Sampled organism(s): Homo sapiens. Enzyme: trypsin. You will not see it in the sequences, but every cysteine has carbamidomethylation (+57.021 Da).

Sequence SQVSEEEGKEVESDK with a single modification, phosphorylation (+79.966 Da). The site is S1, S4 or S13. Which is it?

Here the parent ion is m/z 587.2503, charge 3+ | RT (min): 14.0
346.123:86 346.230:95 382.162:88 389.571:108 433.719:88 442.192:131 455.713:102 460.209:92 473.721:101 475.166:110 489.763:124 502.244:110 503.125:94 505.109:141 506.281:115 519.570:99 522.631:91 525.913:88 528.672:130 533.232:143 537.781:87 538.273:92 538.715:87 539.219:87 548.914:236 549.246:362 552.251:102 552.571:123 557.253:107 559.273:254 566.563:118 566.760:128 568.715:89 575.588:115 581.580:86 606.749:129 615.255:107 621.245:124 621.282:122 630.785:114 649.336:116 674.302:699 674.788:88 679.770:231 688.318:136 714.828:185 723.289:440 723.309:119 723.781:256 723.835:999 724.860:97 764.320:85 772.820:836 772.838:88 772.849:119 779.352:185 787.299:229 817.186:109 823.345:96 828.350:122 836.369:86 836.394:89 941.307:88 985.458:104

Modification at S13 explains b10++ at 552.251, y10++ at 615.255 and y11++ at 679.770; modification at S4 does not. Modification at S13 explains y11++ at 679.770, y12++ at 723.289 and y13++ at 772.820; modification at S1 does not. It sits on S13: SQVSEEEGKEVES[Phospho]DK.

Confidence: 0.99
Annotated peaks: 346.123 internal SEE | 460.209 y4-H3PO4+ | 475.166 internal SEEE | 552.251 b10++ | 559.273 y5-H3PO4+ | 581.580 precursor-NH3+++ | 615.255 y10++ | 630.785 y11-H3PO4++ | 674.302 y12-H3PO4++ | 679.770 y11++ | 688.318 y6-H3PO4+ | 723.289 y12++ | 723.835 y13-H3PO4++ | 764.320 y13-NH3++ | 772.820 y13++ | 828.350 b8-H2O+